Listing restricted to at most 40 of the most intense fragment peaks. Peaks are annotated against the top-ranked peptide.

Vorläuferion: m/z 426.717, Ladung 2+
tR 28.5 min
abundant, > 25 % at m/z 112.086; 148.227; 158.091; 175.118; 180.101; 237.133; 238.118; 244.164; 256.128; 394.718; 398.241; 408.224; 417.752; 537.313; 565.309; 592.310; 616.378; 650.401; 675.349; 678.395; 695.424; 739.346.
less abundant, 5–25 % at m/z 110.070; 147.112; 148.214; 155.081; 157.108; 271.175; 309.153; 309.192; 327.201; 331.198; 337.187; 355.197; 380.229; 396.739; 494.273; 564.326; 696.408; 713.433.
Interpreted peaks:
y1	147.11
y2	244.16
y3	331.20
y5	592.31
y6	739.35
y6-CH4SO	675.35
precursor-CH4SO++	394.72
Best hit: LM[Oxidation]NFSPK (very high)
Modified residues: oxidation on M2
Chemical formula: C38H61N9O11S
Share of listed intensity explained: 21%
Backbone bonds with an ion: 5 of 6
Observed mass: 851.419 Da

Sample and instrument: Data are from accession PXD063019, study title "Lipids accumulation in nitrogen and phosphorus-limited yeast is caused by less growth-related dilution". Species in the dataset: Yarrowia lipolytica and Rhodotorula toruloides. Experimental condition: strain: IFO0880; material: cells; method: label-free data-dependent acquisition, Orbitrap Fusion Lumos. The protease here was trypsin. The method of fragmentation was HCD.